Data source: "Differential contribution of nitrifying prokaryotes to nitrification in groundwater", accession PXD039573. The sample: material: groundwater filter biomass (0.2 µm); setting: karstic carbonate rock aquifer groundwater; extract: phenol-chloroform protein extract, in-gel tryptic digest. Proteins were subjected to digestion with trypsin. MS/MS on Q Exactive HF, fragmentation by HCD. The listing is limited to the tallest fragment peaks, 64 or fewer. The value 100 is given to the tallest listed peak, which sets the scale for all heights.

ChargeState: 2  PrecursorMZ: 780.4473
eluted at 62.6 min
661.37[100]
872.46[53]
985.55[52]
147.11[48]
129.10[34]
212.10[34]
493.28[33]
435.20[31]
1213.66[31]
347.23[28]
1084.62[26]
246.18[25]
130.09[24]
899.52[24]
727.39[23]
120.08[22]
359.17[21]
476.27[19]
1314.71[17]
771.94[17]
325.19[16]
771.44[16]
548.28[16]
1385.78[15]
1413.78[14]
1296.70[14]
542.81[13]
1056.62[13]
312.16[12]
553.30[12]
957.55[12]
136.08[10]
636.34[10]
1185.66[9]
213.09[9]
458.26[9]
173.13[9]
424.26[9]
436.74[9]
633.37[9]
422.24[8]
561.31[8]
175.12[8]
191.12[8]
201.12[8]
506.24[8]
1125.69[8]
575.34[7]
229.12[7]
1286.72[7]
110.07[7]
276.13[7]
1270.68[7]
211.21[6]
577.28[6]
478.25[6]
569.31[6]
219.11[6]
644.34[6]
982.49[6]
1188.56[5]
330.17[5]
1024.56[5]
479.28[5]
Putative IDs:
* RYDLIPNLVETVK, probability 99%
Mods: none; Elemental formula: C71H118N18O21; Monoisotopic mass: 1558.8719 Da; Neutral mass: 1558.880 Da; Order not fixed by the main ion series: R1-D3, P6-N7
Explained peaks: {"y1-H2O+": 129.10, "y1-NH3+": 130.09, "imm. Y": 136.08, "y1+": 147.11, "internal-TV-CO": 173.13, "internal-TV": 201.12, "internal-PN": 212.10, "internal-DL": 229.12, "y2+": 246.18, "internal-VET-H2O": 312.16, "internal-IPN": 325.19, "internal-VET": 330.17, "y3+": 347.23, "internal-PNLV": 424.26, "b3+": 435.20, "b7++": 436.74, "y4-H2O+": 458.26, "y4+": 476.27, "b8++": 493.28, "b9++": 542.81, "b4+": 548.28, "internal-PNLVE": 553.30, "y5+": 575.34, "a5+": 633.37, "b5-NH3+": 644.34, "b5+": 661.37, "prec-H2O++": 771.44, "prec-NH3++": 771.94, "b7+": 872.46, "y8+": 899.52, "a8+": 957.55, "b8+": 985.55, "a9+": 1056.62, "b9+": 1084.62, "y10+": 1125.69, "a10+": 1185.66, "b10+": 1213.66, "a11+": 1286.72, "b11-H2O+": 1296.70, "b11+": 1314.71, "y12-H2O+": 1385.78, "b12+": 1413.78}